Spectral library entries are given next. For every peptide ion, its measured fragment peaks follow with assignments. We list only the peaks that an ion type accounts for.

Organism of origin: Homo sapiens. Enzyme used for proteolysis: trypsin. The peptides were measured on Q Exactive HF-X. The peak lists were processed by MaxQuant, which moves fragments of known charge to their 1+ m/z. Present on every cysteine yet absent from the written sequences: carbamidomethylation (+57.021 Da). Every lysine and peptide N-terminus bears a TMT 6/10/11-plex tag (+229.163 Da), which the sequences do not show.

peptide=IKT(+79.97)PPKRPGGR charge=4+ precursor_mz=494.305
112.087 6 R-NH3 immonium
157.108 6 y(1)-H2O
175.119 5 y(1)
230.170 20 cleaved tag
315.259 4 a(1)
343.254 4 b(1)
386.214 6 y(4)
672.519 4 a(2)
700.513 5 b(2)
783.549 68 b(3)-H3PO4
1076.653 16 y(8)-NH3
1093.679 100 y(8)
1176.718 3 y(9)-H3PO4
1533.974 4 y(10)-H3PO4
1974.194 6 precursor
Confidence in the match: almost certain, 99%